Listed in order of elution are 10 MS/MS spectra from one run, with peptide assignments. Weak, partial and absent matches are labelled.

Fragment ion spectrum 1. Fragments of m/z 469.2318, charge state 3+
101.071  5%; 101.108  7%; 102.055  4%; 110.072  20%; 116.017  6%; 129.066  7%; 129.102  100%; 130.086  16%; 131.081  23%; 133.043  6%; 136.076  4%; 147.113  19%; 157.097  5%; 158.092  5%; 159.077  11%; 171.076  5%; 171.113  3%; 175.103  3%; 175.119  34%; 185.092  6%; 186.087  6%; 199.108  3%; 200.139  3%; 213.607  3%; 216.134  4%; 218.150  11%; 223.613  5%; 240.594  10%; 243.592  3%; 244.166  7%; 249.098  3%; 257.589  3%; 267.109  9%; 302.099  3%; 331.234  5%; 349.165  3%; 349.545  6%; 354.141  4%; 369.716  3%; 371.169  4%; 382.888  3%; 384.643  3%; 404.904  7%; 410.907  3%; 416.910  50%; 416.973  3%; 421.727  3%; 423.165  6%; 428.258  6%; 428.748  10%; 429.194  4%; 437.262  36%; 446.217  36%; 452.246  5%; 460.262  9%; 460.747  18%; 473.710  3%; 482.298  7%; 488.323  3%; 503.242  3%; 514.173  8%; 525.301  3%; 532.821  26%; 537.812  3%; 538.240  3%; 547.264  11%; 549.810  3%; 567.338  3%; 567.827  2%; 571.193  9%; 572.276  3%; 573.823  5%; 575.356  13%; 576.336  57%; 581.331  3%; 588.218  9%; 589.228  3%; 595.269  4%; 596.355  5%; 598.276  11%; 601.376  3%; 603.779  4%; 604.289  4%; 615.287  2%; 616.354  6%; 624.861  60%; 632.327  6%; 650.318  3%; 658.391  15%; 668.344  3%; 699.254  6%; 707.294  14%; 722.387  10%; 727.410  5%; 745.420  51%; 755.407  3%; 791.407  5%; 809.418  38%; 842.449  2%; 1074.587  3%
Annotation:
101.11  immonium K
102.06  immonium E
129.10  y1-H2O
130.09  y1-NH3
147.11  y1
200.14  b2
218.15  y2
331.23  y3
473.71  b8²⁺
595.27  y10-NH3²⁺
603.78  y10²⁺
632.33  y5
Best hit: AKKDDTDD(cam)EIAK
Match probability: 30%
Other contenders: none

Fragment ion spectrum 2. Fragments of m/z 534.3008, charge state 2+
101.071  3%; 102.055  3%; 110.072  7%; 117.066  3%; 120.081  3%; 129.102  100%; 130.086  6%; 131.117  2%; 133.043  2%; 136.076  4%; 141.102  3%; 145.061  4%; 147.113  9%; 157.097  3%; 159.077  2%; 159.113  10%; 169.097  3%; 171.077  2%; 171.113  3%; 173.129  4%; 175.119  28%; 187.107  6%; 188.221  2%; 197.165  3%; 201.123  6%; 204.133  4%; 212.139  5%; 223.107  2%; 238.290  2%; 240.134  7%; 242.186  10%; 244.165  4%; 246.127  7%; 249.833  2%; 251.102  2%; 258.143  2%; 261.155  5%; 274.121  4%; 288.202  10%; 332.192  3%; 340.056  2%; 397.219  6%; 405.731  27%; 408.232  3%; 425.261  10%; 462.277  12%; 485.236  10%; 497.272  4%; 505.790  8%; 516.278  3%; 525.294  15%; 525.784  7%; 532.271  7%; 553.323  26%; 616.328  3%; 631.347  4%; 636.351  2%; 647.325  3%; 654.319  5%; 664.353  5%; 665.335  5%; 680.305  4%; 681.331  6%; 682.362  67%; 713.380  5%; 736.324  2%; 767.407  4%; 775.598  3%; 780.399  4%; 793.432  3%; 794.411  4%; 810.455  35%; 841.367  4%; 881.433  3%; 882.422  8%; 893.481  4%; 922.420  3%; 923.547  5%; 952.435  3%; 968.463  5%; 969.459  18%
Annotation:
101.07  immonium Q
102.06  immonium E
110.07  immonium H
117.07  a2
145.06  b2
173.13  int(SL-CO)
175.12  y1
201.12  int(SL)
240.13  b3-H2O
242.19  int(LK)
258.14  b3
288.20  y2
397.22  y6-NH3²⁺
405.73  y6²⁺
408.23  y3-NH3
425.26  y3
462.28  y7²⁺
497.27  b5-H2O
505.79  y8²⁺
525.29  prec-H2O²⁺
525.78  prec-NH3²⁺
553.32  y4
664.35  y5-H2O
665.34  y5-NH3
682.36  y5
780.40  b7
793.43  y6-NH3
810.46  y6
893.48  b8
923.55  y7
Best hit: GSLKEQHLR
Match probability: 99%
Other contenders: none
Formula: C45H78N16O14 | Theoretical neutral mass: 1066.5883 Da | Precursor mass error: -1.2 ppm | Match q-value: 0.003 | Taxon: Mus musculus | Peptide ends: one end was not made by the enzyme

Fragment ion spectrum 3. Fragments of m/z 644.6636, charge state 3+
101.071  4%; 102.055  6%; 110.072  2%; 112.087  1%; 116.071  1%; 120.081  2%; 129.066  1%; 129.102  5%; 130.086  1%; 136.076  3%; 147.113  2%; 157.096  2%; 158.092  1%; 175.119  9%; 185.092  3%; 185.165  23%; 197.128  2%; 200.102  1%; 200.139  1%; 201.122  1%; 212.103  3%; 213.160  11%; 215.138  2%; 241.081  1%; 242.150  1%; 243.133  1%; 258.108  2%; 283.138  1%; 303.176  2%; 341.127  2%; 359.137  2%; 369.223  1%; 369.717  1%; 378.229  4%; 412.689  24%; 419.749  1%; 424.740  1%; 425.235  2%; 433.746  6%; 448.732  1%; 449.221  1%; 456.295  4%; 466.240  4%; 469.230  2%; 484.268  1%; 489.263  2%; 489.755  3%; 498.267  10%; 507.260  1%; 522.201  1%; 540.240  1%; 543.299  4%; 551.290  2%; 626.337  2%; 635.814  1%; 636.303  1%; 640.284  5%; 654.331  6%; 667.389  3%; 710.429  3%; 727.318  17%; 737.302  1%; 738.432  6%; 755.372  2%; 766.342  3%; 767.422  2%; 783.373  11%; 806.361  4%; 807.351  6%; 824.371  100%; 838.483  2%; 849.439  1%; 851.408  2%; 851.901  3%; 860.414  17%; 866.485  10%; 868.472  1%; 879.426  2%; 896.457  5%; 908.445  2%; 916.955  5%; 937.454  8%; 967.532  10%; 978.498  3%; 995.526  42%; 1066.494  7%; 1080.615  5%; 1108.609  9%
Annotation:
101.07  immonium Q
102.06  immonium E
110.07  immonium H
112.09  immonium R-NH3
158.09  y1-NH3
175.12  y1
185.17  int(LV-CO)
213.16  int(LV)
215.14  int(EL-CO)
242.15  b2
243.13  int(EL)
258.11  int(QE)
303.18  y2
489.26  y8-H2O²⁺
489.76  y8-NH3²⁺
498.27  y8²⁺
766.34  y6-NH3
783.37  y6
806.36  b7-H2O
807.35  b7-NH3
824.37  b7
879.43  b15²⁺
937.45  b8
978.50  y8-NH3
995.53  y8
1108.61  y9
Best hit: LQQELD(-h2o)DLLVDLDHQR
Match probability: 15%
Other contenders: LQQELDD(-h2o)LLVDLDHQR - 10%; LQQE(-h2o)LDDLLVDLDHQR - 5%

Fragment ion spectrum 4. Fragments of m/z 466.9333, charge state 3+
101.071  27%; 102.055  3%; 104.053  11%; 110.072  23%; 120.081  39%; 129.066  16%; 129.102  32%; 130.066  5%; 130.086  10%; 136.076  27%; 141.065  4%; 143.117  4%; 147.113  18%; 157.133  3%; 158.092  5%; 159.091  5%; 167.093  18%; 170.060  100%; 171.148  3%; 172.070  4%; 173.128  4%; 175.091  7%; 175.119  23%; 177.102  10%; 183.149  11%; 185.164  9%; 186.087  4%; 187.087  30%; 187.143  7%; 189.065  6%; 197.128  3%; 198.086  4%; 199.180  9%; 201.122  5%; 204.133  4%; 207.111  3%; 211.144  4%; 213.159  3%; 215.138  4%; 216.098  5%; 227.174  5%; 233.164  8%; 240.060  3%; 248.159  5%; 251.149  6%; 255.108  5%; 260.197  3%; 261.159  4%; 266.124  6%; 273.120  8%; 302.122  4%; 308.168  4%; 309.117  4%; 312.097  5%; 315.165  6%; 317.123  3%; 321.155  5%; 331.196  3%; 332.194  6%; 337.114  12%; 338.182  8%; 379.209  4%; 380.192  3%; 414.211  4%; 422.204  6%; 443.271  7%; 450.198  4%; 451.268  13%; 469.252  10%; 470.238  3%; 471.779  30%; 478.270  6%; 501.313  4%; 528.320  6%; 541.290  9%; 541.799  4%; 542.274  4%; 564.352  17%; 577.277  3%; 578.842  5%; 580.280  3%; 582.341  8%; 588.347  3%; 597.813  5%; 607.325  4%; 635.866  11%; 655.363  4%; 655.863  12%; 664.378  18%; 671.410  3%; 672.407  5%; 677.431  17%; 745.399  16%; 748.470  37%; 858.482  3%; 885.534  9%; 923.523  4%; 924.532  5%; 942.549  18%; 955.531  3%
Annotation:
101.07  a2
110.07  immonium H
129.07  b2
136.08  immonium Y
158.09  y1-NH3
175.12  y1
255.11  int(GNT-H2O)
273.12  int(GNT)
321.16  y2-NH3
338.18  y2
379.21  int(IH(cam)A)
451.27  y3
471.78  y7²⁺
528.32  y8²⁺
564.35  y4
578.84  y9²⁺
635.87  y10²⁺
655.86  y11-NH3²⁺
664.38  y11²⁺
677.43  y5
748.47  y6
942.55  y7
Best hit: AGNTIH(cam)AILLYR
Match probability: 75%
Other contenders: none

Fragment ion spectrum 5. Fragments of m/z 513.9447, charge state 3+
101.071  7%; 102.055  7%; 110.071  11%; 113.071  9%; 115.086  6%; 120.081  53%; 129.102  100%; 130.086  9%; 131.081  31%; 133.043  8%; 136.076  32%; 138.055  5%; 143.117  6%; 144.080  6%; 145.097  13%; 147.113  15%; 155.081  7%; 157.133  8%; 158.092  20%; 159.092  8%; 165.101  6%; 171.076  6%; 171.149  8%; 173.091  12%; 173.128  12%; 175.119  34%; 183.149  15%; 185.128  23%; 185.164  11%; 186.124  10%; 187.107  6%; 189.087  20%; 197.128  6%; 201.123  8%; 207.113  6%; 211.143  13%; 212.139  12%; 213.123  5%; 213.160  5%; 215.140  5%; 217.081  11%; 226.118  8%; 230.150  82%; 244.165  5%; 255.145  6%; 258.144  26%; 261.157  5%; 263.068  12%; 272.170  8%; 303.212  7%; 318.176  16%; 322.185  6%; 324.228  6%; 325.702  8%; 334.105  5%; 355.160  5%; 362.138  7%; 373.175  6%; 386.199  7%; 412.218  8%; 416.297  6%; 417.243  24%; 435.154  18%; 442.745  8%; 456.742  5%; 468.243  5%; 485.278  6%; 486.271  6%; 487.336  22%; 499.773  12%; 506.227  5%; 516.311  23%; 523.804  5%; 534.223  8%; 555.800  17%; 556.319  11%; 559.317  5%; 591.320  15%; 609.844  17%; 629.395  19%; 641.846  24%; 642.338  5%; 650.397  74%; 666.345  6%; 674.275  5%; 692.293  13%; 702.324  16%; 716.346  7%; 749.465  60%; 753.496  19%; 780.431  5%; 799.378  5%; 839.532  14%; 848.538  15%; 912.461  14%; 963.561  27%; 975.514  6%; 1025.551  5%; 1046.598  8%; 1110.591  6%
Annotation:
131.08  a1
136.08  immonium Y
158.09  y1-NH3
175.12  y1
230.15  a2
258.14  b2
303.21  y2
325.70  y5²⁺
334.11  int(AM(ox)D)
362.14  int(M(ox)DV)
412.22  b4-H2O
416.30  y3
435.15  int(TAM(ox)D)
487.34  y4
523.80  y9-CH4SO²⁺
555.80  y9²⁺
559.32  y10-CH4SO²⁺
591.32  y10²⁺
609.84  y11-CH4SO²⁺
641.85  y11²⁺
650.40  y5
674.28  b6-H2O
692.29  b6
749.47  y6
848.54  y7
963.56  y8
1046.60  y9-CH4SO
1110.59  y9
Best hit: (cam)-TVTAM(ox)DVVYALKR
Match probability: 60%
Other contenders: none

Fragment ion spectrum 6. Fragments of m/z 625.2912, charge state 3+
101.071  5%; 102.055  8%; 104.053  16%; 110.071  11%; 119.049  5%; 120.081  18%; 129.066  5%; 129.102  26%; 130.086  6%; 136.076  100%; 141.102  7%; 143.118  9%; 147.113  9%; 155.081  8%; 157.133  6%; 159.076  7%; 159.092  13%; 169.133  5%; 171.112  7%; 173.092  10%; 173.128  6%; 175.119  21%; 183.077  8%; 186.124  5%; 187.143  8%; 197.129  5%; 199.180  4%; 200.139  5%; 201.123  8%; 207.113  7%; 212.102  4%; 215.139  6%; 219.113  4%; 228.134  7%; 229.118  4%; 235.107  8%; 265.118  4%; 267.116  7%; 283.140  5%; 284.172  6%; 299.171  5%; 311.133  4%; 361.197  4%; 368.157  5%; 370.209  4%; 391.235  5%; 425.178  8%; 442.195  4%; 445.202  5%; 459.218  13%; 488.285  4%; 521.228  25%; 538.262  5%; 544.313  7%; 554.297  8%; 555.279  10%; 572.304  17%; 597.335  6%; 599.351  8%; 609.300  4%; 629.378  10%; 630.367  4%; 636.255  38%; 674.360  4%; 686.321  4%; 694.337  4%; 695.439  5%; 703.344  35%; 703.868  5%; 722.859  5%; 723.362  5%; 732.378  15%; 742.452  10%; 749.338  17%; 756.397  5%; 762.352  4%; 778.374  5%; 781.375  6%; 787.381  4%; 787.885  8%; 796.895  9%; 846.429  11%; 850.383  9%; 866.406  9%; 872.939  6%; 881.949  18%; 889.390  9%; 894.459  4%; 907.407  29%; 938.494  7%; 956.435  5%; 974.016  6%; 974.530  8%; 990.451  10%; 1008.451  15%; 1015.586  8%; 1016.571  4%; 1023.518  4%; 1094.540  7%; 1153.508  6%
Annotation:
104.05  immonium M
136.08  immonium Y
159.08  int(GT)
159.09  immonium W
175.12  y1
186.12  b2
187.14  int(TL-CO)
197.13  int(TL-H2O)
201.12  int(LD-CO)
215.14  int(TL)
229.12  int(LD)
265.12  int(YT)
361.20  y2
442.20  b4-NH3
445.20  y7-H2O²⁺
459.22  b4
521.23  y3
554.30  b5-H2O
555.28  b5-NH3
572.30  b5
636.26  y4
686.32  b6-NH3
703.34  b6
749.34  y5
850.38  y6
866.41  b7
889.39  y7-H2O
907.41  y7
990.45  y8-H2O
1008.45  y8
1153.51  y9-H2O
Best hit: KGTD(cam)IMYTGTLDC(cam)WR
Match probability: 45%
Other contenders: (cam)-KGTDIMYTGTLDC(cam)WR - 20%; K(cam)GTDIMYTGTLDC(cam)WR - 5%

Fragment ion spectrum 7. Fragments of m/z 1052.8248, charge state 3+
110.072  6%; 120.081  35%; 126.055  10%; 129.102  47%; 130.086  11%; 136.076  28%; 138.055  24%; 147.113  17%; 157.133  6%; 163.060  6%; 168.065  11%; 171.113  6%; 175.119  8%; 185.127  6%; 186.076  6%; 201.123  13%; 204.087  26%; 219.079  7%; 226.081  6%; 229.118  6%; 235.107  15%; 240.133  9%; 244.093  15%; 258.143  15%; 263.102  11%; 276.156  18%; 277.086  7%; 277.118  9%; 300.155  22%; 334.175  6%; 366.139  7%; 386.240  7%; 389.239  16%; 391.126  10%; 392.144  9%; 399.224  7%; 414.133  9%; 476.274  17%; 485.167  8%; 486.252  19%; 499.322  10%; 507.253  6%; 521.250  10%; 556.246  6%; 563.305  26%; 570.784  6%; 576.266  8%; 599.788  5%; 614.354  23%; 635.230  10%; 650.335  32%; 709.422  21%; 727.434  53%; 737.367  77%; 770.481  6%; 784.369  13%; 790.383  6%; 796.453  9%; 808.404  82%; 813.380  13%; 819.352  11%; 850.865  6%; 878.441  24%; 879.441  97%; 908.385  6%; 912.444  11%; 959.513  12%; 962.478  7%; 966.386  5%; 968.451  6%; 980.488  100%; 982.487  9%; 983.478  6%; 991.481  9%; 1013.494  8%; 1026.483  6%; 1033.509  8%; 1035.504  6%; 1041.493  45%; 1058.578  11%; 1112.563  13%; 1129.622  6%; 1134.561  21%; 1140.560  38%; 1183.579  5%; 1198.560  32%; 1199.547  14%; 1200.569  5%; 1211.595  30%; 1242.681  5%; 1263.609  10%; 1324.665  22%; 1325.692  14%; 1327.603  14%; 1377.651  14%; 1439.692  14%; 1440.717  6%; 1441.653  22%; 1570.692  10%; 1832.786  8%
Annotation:
120.08  immonium F
129.10  y1-H2O
130.09  y1-NH3
136.08  immonium Y
147.11  y1
157.13  int(AL-CO)
171.11  int(VA)
185.13  int(AL)
201.12  a2
219.08  int(M(ox)A)
226.08  int(EN-H2O)
229.12  b2
235.11  int(DF-CO)
244.09  int(EN)
258.14  y2-H2O
263.10  int(DF)
276.16  y2
277.09  int(EM(ox))
277.12  int(FE)
300.16  int(ALD)
334.18  int(YVA)
386.24  int(KEK)
389.24  y3
391.13  int(NEM(ox))
392.14  int(DFE)
399.22  int(VALD)
414.13  int(C(triox)YV)
476.27  y4
485.17  int(C(triox)YVA)
486.25  b4
499.32  int(IKEK)
521.25  b8²⁺
556.25  int(KLC(triox)Y)
563.31  y5
570.78  b9²⁺
599.79  y12²⁺
614.35  b5
650.34  y6
709.42  b6-H2O
727.43  b6
737.37  y7
808.40  y8
850.87  y16-NH3²⁺
879.44  y9
908.39  y17-NH3²⁺
962.48  y10-H2O
980.49  y10
1013.49  a8
1033.51  y11-H2O
1041.49  b8
1112.56  a9
1134.56  y12-CH4SO
1140.56  b9
1198.56  y12
1211.60  b10
1263.61  y13-CH4SO
1327.60  y13
1377.65  y14-CH4SO
1441.65  y14
1570.69  y15
1832.79  y17
Best hit: DIKEKLC(triox)YVALDFENEM(ox)ATAASSSSLEK
Match probability: 90%
Other contenders: none
Formula: C133H214N32O52S2 | Theoretical neutral mass: 3155.4526 Da | Precursor mass error: -0.0 ppm | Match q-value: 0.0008

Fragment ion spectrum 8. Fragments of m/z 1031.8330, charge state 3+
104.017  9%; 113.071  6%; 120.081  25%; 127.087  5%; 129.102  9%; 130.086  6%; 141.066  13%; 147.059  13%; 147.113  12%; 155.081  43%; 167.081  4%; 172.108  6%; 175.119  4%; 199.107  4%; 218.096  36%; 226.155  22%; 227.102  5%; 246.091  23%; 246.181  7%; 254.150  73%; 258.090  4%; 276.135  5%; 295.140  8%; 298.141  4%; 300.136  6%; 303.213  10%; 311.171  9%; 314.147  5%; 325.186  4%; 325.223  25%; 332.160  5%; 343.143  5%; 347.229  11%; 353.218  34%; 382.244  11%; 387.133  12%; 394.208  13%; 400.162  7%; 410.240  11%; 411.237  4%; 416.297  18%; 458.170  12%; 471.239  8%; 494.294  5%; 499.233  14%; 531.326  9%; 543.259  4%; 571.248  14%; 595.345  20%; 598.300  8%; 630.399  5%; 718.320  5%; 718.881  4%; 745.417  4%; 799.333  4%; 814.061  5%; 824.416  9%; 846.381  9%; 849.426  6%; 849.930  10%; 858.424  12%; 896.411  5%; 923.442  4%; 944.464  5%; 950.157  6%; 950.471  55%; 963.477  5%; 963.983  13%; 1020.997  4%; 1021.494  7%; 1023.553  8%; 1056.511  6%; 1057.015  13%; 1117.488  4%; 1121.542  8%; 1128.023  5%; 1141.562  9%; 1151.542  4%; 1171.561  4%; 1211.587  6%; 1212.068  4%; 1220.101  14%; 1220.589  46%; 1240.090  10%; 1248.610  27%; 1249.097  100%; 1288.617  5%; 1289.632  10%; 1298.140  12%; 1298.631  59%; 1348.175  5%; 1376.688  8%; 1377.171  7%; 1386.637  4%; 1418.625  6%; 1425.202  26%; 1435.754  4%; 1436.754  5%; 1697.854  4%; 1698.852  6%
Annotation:
120.08  immonium F
129.10  y1-H2O
130.09  y1-NH3
147.06  a1
147.11  y1
218.10  a2
246.09  b2
246.18  y2
254.15  int(PGV)
325.19  int(APGV)
343.14  b3
347.23  y3
353.22  int(PGVV)
400.16  b4
410.24  int(PGVVG)
471.24  a5
494.29  y4
499.23  b5
595.35  y5
598.30  b6
824.42  y7
849.43  y14²⁺
849.93  y14²⁺ iso1
963.48  y16²⁺
1021.00  b19²⁺
1021.49  b19²⁺ iso1
1056.51  y18²⁺
1057.02  y18²⁺ iso1
1171.56  y20²⁺
1211.59  y21-NH3²⁺
1220.10  y21²⁺
1240.09  y22-NH3²⁺
1248.61  y22²⁺
1289.63  y23-NH3²⁺
1298.14  y23²⁺
1435.75  y12
1436.75  y12 iso1
1697.85  y14
1698.85  y14 iso1
Best hit: C(pam)APGVVGPTEADIDFDIIRNDNDTFTVK
Match probability: 70%
Other contenders: none

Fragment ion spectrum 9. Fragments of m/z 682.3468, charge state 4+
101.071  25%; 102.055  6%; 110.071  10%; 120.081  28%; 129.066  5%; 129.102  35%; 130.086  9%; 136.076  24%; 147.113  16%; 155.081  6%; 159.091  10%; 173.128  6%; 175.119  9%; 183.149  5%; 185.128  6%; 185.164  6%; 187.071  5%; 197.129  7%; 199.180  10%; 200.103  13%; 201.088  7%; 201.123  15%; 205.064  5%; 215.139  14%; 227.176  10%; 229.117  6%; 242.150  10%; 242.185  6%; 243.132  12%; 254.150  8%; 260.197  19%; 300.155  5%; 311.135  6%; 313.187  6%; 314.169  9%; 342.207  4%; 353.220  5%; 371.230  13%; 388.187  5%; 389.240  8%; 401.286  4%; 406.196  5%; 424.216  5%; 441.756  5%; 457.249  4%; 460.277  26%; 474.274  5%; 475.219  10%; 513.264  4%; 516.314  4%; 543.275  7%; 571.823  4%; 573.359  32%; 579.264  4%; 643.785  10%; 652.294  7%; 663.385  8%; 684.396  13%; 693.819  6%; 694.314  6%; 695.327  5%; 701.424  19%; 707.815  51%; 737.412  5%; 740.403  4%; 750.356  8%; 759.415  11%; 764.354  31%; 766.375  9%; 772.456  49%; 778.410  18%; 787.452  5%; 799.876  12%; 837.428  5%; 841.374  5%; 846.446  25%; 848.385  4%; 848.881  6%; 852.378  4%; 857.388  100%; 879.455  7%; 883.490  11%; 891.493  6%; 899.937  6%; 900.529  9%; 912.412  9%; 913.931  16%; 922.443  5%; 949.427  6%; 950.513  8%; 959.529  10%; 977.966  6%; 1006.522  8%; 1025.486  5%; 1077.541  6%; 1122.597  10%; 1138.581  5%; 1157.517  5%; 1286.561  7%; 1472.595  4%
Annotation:
101.07  immonium Q
102.06  immonium E
110.07  immonium H
120.08  immonium F
129.10  y1-H2O
130.09  y1-NH3
147.11  y1
185.13  int(IA)
187.07  int(EG)
200.10  int(QA)
201.09  int(AE)
201.12  int(DL-CO)
215.14  int(LE-CO)
229.12  int(DL)
242.15  int(QI)
242.19  b2
243.13  int(LE)
260.20  y2
300.16  int(LEG)
313.19  int(QIA)
314.17  int(IAE)
342.21  y6-H2O²⁺
353.22  b3-H2O
371.23  b3
389.24  y3
441.76  y8-H2O²⁺
460.28  y4
543.28  b5
573.36  y5
579.26  b10²⁺
643.79  b11²⁺
684.40  y6-NH3
701.42  y6
707.82  b12²⁺
764.35  b13²⁺
772.46  y7
799.88  b14²⁺
848.39  b15-H2O²⁺
848.88  b15-NH3²⁺
857.39  b15²⁺
883.49  y8-NH3
913.93  b16²⁺
977.97  b17²⁺
1157.52  b10
1286.56  b11
Best hit: KLEGDASDFH(cam)EQIADLQAQIAELK
Match probability: 50%
Other contenders: KLEGDASD(cam)FHEQIADLQAQIAELK - 20%

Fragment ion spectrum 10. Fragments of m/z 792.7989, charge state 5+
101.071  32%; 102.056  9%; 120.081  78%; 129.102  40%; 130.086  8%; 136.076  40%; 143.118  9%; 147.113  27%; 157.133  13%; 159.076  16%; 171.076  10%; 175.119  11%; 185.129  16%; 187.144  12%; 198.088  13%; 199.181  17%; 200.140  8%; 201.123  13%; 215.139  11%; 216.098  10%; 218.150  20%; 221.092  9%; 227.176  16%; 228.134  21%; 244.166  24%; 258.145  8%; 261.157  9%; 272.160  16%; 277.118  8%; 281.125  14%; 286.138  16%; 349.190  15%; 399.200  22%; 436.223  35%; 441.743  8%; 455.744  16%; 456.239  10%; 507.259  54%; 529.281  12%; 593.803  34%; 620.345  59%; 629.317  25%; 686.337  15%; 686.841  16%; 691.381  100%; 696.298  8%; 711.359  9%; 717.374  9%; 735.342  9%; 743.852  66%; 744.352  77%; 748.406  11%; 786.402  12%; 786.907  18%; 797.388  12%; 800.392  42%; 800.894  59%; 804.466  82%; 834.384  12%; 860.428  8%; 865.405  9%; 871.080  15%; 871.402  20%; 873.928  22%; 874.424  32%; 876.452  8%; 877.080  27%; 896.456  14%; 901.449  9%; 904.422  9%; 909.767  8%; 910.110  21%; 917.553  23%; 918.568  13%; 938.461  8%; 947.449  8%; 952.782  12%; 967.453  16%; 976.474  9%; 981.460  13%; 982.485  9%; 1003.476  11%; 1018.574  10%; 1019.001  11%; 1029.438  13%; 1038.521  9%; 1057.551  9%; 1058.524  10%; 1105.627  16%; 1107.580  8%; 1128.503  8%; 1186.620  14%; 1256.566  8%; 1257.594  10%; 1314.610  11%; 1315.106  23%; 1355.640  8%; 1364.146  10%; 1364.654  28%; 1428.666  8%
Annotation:
101.07  immonium Q
102.06  immonium E
120.08  immonium F
129.10  y1-H2O
130.09  y1-NH3
136.08  immonium Y
147.11  y1
157.13  int(LA-CO)
159.08  int(AS)
185.13  int(LA)
187.14  int(TL-CO)
198.09  int(NT-H2O)
199.18  int(LL-CO)
200.14  y2-H2O
201.12  y2-NH3
215.14  int(TL)
216.10  int(NT)
218.15  y2
221.09  b2
227.18  int(LL)
228.13  int(QV)
272.16  int(LAS)
277.12  int(FE)
349.19  y3
399.20  b7²⁺
436.22  y4
455.74  b8²⁺
507.26  y5
529.28  b9²⁺
593.80  b10²⁺
620.35  y6
629.32  b11²⁺
686.34  b12²⁺
686.84  b12²⁺ iso1
691.38  y7
735.34  b13-NH3²⁺
743.85  b13²⁺
744.35  b13²⁺ iso1
797.39  b7
800.39  b14²⁺
800.89  b14²⁺ iso1
804.47  y8
865.41  b15-NH3²⁺
873.93  b15²⁺
874.42  b15²⁺ iso1
909.77  b23³⁺
910.11  b23³⁺ iso1
917.55  y9
938.46  b16²⁺
981.46  b25³⁺
1057.55  b9
1105.63  y11
1314.61  b22²⁺
1315.11  b22²⁺ iso1
1355.64  b23-NH3²⁺
1364.15  b23²⁺
1364.65  b23²⁺ iso1
Best hit: YGVKPHDIFEANDLFENTNH(cam)TQVQSTLLALASMAK
Match probability: 60%
Other contenders: YGVKPHDIFEANDLFE(cam)NTNHTQVQSTLLALASMAK - 10%

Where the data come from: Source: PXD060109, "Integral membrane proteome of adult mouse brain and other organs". The sample was taken from Mus musculus. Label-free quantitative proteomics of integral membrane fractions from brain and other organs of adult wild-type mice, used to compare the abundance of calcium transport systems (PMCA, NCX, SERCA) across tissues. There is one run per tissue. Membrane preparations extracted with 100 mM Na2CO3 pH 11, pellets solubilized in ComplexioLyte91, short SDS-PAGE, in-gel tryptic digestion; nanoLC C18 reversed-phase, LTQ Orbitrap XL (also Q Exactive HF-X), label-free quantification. Sample details: genotype: wild type; material: bladder; extract: integral membrane fraction (carbonate-extracted); time: adult. Proteolytic enzyme: trypsin.